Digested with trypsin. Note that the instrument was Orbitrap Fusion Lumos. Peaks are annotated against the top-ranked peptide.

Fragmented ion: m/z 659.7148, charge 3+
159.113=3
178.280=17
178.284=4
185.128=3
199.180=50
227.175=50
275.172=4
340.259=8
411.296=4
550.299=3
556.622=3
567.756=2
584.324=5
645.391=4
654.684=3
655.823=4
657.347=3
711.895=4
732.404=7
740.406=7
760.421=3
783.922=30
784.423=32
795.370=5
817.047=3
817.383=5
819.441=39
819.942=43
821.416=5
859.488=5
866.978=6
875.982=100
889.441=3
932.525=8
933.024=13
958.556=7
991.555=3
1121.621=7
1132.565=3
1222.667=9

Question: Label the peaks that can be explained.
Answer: y2 +QK 275.172, y5 +KLE 645.391, y6 +D 760.421, y7 +V 859.488, y8 +V 958.556, y9 +Y 1121.621, y10 +T 1222.667, y12²⁺ +SI 711.895, y13²⁺ +G 740.406, y14²⁺ +S 783.922, y15²⁺ +A 819.441, y16²⁺ +L 875.982, y16³⁺ 584.324, y17²⁺ +L 932.525, b2 +IL 227.175, b3 +L 340.259, b4 +A 411.296, y16-H2O²⁺ 866.978, a2 199.180, internal-LA 185.128, y14²⁺ iso1 784.423, y15²⁺ iso1 819.942, y17²⁺ iso1 933.024

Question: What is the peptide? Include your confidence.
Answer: ILLASGSITYVVDKLEQK
Estimated confidence: 0.99